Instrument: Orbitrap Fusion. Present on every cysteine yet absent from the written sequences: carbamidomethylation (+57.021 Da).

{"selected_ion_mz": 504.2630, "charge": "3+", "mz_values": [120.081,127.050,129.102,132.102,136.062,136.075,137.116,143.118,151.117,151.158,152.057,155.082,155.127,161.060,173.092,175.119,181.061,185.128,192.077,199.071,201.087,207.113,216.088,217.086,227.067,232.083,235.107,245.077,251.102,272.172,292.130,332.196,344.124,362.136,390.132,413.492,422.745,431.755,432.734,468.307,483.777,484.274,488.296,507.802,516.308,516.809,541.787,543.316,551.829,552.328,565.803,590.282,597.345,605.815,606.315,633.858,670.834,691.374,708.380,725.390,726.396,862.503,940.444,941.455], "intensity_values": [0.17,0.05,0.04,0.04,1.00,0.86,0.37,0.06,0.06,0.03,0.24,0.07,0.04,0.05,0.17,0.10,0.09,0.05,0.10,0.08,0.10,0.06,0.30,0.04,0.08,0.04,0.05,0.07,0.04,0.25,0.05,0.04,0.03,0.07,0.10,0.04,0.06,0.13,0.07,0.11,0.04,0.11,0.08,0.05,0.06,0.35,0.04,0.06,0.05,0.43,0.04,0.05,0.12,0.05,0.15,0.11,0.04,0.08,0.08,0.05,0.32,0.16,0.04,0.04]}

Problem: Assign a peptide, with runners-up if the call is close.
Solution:
1. EDYAGLK[Label:13C(6)15N(2)]EEFR[Label:13C(6)15N(4)]K[Label:13C(6)15N(2)] 99%

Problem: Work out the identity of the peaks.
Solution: 120.081: F immonium | 136.075: Y immonium | 137.116: y1-H2O | 155.127: y1 | 207.113: int YA-CO | 217.086: a2 | 227.067: b2-H2O | 235.107: int YA | 245.077: b2 | 292.130: int YAG | 390.132: b3-H2O | 422.745: y6-H2O++ | 431.755: y6++ | 468.307: y3 | 488.296: y7++ | 507.802: y8-H2O++ | 516.809: y8++ | 543.316: y9-H2O++ | 552.328: y9++ | 597.345: y4 | 633.858: y10++ | 691.374: y11++ | 708.380: y5-H2O | 726.396: y5 | 862.503: y6

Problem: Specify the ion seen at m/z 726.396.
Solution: The peak at m/z 726.396 belongs to y5, i.e. the last 5 residues (EEFRK), charge 1+.

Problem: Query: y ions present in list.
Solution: y1, y3, y4, y5, y6, y7, y8, y9, y10 and y11.

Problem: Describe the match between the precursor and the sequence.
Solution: The m/z should be 504.2631 in theory, so the error is -0.1 ppm.

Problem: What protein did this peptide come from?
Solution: Glutathione S-transferase omega-1 (GSTO1, P78417), residues 137 to 148.